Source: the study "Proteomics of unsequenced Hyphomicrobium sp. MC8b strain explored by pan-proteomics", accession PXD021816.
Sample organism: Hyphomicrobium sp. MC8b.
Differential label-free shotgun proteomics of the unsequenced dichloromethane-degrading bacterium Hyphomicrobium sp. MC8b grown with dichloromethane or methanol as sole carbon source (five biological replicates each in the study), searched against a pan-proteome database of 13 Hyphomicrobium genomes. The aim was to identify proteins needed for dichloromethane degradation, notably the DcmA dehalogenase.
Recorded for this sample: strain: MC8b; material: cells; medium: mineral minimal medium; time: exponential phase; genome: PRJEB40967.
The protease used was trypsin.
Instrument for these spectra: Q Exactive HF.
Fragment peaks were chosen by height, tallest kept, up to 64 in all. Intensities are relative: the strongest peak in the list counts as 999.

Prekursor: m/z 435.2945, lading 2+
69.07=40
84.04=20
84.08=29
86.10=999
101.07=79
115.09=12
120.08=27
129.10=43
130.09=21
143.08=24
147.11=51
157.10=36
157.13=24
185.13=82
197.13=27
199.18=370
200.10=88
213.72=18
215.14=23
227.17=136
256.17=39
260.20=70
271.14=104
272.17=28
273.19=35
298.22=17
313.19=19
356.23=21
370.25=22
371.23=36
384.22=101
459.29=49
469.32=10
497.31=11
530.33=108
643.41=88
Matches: {"ILIAAQIK": 0.99}
PTMs: none | Formula: C41H76N10O10 | Theoretical neutral mass: 868.5746 Da | Bonds covered: 5 of 7 | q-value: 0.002
Labelled peaks:
69.07=40 n/a
84.04=20 immonium Q-NH3
84.08=29 immonium K-NH3
86.10=999 immonium L/I
101.07=79 immonium Q
115.09=12 internal AA-CO
120.08=27 n/a
129.10=43 y(1)-H2O
130.09=21 y(1)-NH3
143.08=24 internal AA
147.11=51 y(1)
157.10=36 n/a
157.13=24 internal IA-CO
185.13=82 internal IA
197.13=27 n/a
199.18=370 a(2)
200.10=88 internal AQ
213.72=18 n/a
215.14=23 n/a
227.17=136 b(2)
256.17=39 internal IAA
260.20=70 y(2)
271.14=104 internal AAQ
272.17=28 n/a
273.19=35 n/a
298.22=17 n/a
313.19=19 internal AQI
356.23=21 n/a
370.25=22 y(3)-H2O
371.23=36 y(3)-NH3
384.22=101 internal IAAQ
459.29=49 y(4)
469.32=10 n/a
497.31=11 n/a
530.33=108 y(5)
643.41=88 y(6)